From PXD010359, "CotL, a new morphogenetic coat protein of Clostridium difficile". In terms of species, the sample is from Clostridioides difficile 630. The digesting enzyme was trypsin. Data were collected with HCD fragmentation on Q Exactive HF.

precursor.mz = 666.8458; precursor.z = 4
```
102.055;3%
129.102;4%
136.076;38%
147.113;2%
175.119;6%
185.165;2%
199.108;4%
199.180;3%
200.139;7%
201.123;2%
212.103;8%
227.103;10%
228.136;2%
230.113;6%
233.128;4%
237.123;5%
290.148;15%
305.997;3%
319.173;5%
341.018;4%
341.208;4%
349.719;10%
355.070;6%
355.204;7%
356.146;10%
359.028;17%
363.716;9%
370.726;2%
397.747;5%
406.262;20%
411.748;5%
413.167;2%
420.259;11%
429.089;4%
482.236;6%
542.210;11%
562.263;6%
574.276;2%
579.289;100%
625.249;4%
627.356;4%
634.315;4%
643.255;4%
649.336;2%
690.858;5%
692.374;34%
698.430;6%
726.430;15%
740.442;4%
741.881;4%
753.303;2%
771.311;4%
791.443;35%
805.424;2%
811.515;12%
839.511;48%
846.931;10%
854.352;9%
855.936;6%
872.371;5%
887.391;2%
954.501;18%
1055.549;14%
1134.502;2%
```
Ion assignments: 175.119 y1, 319.173 y3, 482.236 y4, 579.289 y5, 290.148 y5²⁺, 692.374 y6, 791.443 y7, 954.501 y8, 1055.549 y9, 627.356 b5, 726.430 b6, 363.716 b6²⁺, 839.511 b7, 420.259 b7²⁺, 690.858 b12²⁺, 855.936 b15²⁺, 562.263 y5-NH3, 634.315 y11-NH3²⁺, 355.204 b6-NH3²⁺, 411.748 b7-NH3²⁺, 846.931 b15-H2O²⁺, 698.430 a6, 811.515 a7, 199.108 int PE-CO, 212.103 int TQ-H2O, 227.103 int PE, 230.113 int TQ, 356.146 int PEE, 413.167 int PEEG, 542.210 int PEEGE, 643.255 int PEEGET, 102.055 E immonium, 136.076 Y immonium
Matches:
  RKEVNVIPEEGETQTYVIPYGSR	99%
PTMs: none | Formula: C117H186N32O39 | Calculated mass: 2663.3555 Da | Mass error: -0.5 ppm | Organism: Clostridioides difficile | Measured neutral mass: 2663.354 Da | Residues whose order the peaks leave open: R1-N5, P8-E12, T13-Q14, G21-S22